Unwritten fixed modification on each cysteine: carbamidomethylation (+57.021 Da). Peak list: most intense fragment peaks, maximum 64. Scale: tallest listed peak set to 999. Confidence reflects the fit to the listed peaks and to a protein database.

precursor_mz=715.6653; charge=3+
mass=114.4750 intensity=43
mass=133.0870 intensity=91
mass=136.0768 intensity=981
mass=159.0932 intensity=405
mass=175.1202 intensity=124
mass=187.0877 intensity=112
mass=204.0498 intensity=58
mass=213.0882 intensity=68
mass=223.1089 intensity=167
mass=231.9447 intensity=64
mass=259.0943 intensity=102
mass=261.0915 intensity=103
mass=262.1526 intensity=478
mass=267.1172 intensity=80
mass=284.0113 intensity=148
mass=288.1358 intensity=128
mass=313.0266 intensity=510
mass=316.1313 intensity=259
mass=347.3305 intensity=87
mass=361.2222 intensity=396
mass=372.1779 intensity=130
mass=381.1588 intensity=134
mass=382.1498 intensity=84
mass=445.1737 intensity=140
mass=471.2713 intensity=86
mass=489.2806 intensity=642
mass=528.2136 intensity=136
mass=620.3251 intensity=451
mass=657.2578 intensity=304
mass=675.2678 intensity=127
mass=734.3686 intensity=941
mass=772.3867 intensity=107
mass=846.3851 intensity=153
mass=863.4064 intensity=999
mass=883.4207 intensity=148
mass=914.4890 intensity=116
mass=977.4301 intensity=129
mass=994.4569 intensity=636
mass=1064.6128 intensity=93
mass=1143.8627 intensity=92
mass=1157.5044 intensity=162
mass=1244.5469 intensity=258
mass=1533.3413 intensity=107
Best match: ETWEELLSYMENMQVSR, very strong, 99%
Modifications: none
Molecular formula: C92H141N23O32S2
Backbone bonds with an ion: 11 of 16
Organism: Homo sapiens
Neutral mass: 2143.974 Da
Annotated peaks: {"136.0768": "immonium Y", "159.0932": "immonium W", "175.1202": "y(1)", "213.0882": "b(2)-H2O", "259.0943": "EE internal", "261.0915": "ME internal", "262.1526": "y(2)", "288.1358": "TW internal", "316.1313": "WE internal", "361.2222": "y(3)", "372.1779": "EEL internal", "445.1737": "WEE internal", "471.2713": "y(4)-H2O", "489.2806": "y(4)", "528.2136": "b(4)-H2O", "620.3251": "y(5)", "657.2578": "b(5)-H2O", "675.2678": "b(5)", "734.3686": "y(6)", "846.3851": "y(7)-NH3", "863.4064": "y(7)", "883.4207": "b(7)-H2O", "977.4301": "y(8)-NH3", "994.4569": "y(8)", "1157.5044": "y(9)", "1244.5469": "y(10)"}

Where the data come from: Species sampled: Homo sapiens. Fragmented by HCD.